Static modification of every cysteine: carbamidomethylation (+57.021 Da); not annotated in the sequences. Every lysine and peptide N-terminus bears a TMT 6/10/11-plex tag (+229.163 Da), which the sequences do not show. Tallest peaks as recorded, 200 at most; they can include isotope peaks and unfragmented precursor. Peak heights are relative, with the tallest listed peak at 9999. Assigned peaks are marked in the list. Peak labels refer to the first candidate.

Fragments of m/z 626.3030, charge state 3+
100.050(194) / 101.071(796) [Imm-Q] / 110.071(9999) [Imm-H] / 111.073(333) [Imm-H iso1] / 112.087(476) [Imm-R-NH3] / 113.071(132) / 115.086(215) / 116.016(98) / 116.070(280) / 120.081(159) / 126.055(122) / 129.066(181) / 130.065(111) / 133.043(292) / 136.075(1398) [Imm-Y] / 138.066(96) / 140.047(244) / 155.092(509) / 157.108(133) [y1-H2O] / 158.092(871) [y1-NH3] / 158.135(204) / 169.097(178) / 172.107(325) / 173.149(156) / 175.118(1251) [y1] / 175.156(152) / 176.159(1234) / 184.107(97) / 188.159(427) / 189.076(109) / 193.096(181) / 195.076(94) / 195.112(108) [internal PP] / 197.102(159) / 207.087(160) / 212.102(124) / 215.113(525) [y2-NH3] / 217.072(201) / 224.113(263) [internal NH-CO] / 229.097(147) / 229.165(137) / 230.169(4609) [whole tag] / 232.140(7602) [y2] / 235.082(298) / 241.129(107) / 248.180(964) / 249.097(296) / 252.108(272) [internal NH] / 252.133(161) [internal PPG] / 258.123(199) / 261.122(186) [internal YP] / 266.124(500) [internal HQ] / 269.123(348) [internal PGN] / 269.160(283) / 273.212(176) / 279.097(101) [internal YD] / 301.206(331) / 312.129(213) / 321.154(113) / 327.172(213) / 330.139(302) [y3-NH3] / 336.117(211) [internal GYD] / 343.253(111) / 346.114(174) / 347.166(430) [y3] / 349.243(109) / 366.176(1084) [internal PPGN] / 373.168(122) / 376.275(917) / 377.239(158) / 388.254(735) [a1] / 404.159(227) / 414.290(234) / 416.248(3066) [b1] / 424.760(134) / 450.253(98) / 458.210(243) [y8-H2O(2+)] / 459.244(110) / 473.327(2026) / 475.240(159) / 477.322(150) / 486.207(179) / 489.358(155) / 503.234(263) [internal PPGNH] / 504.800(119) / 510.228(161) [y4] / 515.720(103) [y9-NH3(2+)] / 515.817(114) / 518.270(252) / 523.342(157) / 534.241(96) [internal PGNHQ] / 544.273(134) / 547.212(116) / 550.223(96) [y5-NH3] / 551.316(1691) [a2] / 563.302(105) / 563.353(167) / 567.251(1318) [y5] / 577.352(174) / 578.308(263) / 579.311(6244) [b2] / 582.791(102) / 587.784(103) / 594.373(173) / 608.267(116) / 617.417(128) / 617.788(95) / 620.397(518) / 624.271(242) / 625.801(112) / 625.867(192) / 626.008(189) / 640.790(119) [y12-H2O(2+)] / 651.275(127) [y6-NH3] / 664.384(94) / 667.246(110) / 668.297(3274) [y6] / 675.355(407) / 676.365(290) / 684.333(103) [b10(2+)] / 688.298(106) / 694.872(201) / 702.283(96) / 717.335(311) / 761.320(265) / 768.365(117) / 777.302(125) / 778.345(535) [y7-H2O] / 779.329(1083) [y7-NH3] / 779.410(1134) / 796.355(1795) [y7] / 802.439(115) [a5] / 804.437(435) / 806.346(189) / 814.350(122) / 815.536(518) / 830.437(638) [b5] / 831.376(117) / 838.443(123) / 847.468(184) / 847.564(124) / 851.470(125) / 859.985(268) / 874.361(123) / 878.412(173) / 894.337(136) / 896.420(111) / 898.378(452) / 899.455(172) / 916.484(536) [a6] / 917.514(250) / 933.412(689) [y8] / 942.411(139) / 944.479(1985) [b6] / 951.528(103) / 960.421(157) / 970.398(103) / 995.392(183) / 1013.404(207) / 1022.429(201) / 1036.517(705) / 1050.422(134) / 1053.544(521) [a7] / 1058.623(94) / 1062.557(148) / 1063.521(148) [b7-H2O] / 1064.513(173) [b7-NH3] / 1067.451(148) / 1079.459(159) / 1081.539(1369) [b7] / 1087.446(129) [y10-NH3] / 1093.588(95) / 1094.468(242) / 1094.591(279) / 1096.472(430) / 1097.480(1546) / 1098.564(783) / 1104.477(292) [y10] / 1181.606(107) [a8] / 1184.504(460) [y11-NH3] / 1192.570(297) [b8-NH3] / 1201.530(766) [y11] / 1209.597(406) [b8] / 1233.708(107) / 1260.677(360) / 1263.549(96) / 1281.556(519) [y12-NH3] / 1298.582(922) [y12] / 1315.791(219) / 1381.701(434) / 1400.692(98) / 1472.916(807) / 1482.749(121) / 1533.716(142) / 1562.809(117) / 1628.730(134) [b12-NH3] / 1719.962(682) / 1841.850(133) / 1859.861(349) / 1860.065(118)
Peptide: WYPPGNHQTGYDGR
Posterior probability: 0.99
Other contenders: n/a
Formula: C82[13C]4H118N23[15N]O24; Calculated mass: 1875.8855 Da; Matched intensity: 64%; Bond coverage: 13 of 13; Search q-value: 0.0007; Protein match: Uncharacterized protein (NEMVEDRAFT_v1g214960, A7SNH9); Position in protein: 531-544; Order not fixed by the main ion series: none

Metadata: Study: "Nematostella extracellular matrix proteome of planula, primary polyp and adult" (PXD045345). Sample organism: Nematostella vectensis. Recorded for this sample: material: decellularized mesoglea (extracellular matrix). Peptides were produced with trypsin as the protease. Mass spectrometer used: Q Exactive.